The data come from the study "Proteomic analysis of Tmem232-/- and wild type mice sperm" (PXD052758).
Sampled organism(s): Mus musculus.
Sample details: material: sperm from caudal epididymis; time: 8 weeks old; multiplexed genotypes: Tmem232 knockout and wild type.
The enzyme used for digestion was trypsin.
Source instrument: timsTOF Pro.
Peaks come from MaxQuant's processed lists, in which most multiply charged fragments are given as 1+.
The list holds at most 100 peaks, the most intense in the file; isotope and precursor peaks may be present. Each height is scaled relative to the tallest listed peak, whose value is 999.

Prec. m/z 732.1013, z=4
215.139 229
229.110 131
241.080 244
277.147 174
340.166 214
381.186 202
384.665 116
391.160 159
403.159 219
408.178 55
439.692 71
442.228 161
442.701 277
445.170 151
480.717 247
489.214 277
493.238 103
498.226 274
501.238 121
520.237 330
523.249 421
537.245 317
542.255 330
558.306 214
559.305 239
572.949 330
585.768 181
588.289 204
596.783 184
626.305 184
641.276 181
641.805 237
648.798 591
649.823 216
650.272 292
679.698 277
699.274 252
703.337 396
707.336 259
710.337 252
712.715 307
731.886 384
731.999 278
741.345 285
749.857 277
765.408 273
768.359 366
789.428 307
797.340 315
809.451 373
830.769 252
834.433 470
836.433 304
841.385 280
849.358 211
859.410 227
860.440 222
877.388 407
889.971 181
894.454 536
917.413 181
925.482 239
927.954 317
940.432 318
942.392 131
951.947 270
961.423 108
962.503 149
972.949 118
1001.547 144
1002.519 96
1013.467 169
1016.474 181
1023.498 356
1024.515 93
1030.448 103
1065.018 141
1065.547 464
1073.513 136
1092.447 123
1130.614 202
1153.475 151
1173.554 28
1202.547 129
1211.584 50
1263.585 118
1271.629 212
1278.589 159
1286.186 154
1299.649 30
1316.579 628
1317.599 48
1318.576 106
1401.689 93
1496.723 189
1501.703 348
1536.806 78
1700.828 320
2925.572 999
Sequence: HDKGPDFYLENLSLSWEEVEDKFK [very high, 99%]
Molecular formula: C134H193N31O43
Precursor mass error: -3.7 ppm
Share of listed intensity explained: 29%
Protein match: Testis-expressed protein 13A (Tex13a, A2AFS9)
Position in protein: 28-51
Species: Mus musculus
Measured neutral mass: 2924.376 Da
Order not shown by the fragments: H1-K3, G4-F7, S13-L14, V19-K24
Annotation:
381.186  b3
403.159  SWE internal
445.170  WEE internal
480.717  b8++
520.237  YLEN internal
537.245  b9++
572.949  b15+++
596.783  y9-NH3++
648.798  y10++
650.272  b11-NH3++
710.337  y17+++
749.857  b13-H2O++
765.408  y6
797.340  b7
894.454  y7
942.392  b8-H2O
951.947  b16++
1016.474  b17++
1023.498  y8
1065.018  y17++
1073.513  b9
1202.547  b10
1278.589  y10-H2O
1316.579  b11
1496.723  y12